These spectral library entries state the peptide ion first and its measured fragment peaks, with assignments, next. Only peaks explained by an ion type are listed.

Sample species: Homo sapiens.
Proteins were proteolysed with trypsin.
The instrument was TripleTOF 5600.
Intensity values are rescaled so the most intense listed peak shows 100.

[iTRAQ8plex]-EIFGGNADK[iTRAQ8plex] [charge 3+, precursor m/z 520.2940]
> 922.502 11 [b6]
> 751.433 11 [b4]
> 694.404 16 [b3]
> 566.339 38 [y2]
> 547.331 56 [b2]
> 451.315 68 [y1]
> 434.253 100 [b1]
> 406.266 10 [a1]
> 305.211 26 [tag ion]
Conf.: very strong, 99%

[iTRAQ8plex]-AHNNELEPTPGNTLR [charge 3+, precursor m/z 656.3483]
> 1112.572 19 [b7]
> 1097.581 19 [y10]
> 984.517 32 [y9]
> 870.452 31 [b5]
> 855.472 87 [y8]
> 758.416 19 [y7]
> 560.315 12 [y5]
> 492.270 31 [b6++]
> 485.318 12 [a2]
> 376.250 100 [b1]
> 371.203 38 [b4++]
> 314.184 36 [b3++]
> 257.162 25 [b2++]
Conf.: very strong, 99%

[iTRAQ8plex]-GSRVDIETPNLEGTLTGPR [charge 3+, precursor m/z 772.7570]
> 2316.240 100 [precursor]
> 1373.748 18 [b10]
> 1162.648 16 [b8]
> 1154.631 37 [y11]
> 1057.559 13 [y10]
> 943.531 24 [y9]
> 830.440 55 [y8]
> 819.456 26 [b5]
> 767.077 16 [precursor-NH3+++]
> 701.399 71 [y7]
> 588.333 16 [b3-NH3]
> 572.812 13 [b8-H2O++]
> 531.295 29 [b7++]
> 410.234 73 [b5++]
> 362.228 13 [b1]
> 329.193 13 [y3]
> 312.171 24 [y3-NH3]
> 305.213 18 [tag ion]
> 255.150 18 [y2-NH3]
> 212.105 31 [internal PN]
Conf.: very strong, 99%